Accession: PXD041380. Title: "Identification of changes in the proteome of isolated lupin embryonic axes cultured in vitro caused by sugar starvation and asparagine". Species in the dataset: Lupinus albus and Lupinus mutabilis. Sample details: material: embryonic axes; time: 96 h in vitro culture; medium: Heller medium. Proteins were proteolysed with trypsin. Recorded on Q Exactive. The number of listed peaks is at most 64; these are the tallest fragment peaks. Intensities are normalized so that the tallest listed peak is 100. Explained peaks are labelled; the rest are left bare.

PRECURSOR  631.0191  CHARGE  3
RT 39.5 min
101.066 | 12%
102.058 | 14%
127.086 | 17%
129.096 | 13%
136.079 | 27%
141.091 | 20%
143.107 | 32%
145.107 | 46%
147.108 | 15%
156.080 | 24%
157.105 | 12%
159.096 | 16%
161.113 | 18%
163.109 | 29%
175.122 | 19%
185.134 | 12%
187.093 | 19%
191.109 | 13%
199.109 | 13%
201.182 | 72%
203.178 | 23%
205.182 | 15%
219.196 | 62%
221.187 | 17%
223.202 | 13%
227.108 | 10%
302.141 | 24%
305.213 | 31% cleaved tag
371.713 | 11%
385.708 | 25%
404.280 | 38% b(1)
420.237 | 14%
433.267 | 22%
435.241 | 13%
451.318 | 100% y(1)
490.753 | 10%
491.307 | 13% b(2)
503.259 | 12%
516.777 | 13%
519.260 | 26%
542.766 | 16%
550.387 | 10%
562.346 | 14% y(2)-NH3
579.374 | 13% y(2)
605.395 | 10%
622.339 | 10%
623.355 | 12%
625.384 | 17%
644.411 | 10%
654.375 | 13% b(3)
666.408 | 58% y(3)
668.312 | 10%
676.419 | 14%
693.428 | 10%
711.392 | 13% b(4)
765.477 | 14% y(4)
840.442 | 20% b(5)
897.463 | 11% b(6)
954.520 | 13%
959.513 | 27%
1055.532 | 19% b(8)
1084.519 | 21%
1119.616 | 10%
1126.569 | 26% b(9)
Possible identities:
  [iTRAQ8plex]-VSYGEGTGAVSQK[iTRAQ8plex], probability 99%
Modified residues: an iTRAQ 8-plex tag on the N-terminus and an iTRAQ 8-plex tag on K13
Formula: C68[13C]14H135N21[15N]2O27
Theoretical neutral mass: 1890.0308 Da
Mass error: +2.5 ppm
Explained intensity: 29%
Backbone bonds with an ion: 11 of 12
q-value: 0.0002
Measured neutral mass: 1890.035 Da